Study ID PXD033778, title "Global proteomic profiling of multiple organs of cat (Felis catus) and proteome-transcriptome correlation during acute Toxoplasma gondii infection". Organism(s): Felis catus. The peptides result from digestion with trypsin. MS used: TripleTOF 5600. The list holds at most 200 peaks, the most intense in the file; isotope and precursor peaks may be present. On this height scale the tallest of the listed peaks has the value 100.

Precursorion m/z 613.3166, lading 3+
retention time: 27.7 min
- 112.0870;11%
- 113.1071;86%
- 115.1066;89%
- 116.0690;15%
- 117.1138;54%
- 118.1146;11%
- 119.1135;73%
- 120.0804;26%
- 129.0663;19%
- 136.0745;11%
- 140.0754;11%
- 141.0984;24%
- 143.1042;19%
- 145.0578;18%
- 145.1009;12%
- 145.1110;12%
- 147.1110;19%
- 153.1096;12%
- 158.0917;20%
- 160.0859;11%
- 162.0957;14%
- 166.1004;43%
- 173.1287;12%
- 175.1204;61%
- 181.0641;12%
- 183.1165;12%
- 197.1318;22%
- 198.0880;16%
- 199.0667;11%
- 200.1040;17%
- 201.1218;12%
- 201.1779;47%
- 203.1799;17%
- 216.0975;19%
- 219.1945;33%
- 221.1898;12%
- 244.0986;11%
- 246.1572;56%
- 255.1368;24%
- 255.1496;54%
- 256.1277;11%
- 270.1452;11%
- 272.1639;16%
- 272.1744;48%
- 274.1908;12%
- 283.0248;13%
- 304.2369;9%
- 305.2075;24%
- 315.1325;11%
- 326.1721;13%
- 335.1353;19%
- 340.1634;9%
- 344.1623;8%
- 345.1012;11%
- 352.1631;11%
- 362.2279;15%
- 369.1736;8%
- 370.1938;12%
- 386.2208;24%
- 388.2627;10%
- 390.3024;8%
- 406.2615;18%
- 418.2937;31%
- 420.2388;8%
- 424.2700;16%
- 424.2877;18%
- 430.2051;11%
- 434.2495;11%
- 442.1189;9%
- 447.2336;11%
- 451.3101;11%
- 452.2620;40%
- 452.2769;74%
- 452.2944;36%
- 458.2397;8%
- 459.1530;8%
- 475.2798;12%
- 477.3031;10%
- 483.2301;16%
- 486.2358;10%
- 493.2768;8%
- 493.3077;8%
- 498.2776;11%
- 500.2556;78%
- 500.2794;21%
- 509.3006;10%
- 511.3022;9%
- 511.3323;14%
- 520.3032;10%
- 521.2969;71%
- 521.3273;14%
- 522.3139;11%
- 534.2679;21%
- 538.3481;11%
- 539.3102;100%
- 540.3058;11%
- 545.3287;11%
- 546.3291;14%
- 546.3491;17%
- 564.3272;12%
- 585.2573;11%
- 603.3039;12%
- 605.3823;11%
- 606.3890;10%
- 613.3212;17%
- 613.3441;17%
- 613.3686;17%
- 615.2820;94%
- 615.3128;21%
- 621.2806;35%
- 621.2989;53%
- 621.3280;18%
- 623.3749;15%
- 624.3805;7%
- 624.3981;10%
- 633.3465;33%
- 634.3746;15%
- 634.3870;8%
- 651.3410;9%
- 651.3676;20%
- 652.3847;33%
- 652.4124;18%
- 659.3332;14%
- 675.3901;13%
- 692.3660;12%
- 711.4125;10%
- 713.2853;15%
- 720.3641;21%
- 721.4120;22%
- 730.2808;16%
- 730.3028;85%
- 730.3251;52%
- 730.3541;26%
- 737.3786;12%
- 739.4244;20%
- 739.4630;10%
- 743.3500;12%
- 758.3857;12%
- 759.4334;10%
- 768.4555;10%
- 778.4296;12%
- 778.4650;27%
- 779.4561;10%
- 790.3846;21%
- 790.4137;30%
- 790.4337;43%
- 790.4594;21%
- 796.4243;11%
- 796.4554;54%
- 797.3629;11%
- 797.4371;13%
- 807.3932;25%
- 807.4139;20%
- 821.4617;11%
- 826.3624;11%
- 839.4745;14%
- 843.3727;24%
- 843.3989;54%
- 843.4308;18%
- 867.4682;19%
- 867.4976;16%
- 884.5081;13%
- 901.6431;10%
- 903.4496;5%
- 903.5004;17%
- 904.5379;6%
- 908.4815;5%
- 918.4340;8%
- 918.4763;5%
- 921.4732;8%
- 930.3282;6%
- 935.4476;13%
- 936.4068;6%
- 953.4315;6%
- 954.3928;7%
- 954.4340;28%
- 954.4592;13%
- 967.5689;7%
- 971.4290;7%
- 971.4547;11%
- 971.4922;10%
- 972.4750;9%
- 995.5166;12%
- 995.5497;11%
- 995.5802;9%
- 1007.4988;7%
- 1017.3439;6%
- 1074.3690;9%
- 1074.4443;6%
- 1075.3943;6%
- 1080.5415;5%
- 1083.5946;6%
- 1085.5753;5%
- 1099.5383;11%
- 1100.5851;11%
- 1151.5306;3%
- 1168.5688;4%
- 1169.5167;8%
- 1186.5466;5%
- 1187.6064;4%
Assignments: y1 +R 175.12; y4 +GSQ 447.23; y5 +S 534.27; y6 +S 621.30; y7 +V 720.36; y8 +S 807.39; y9 +Q 935.45; b1 +[+304.2054]-L 418.29; b2 +Q 546.35; b3 +E 675.39; b4 +D 790.43; b5 +L 903.50; y1-17 158.09; y4-17 430.21; y8-17 790.38; y9-17 918.43; b7-18 1100.59; a1 390.30; p^3+ 613.32; R-17 immonium 112.09; reporter 113.11; reporter 115.11; reporter 117.11; reporter 118.11; reporter 119.11
First choice: [+304.2054]-LQEDLQSVSSGSQR - very likely
Error: -11.1 ppm; Explained intensity: 20%; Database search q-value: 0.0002; Protein's organism: Felis catus; Neutral mass: 1836.928 Da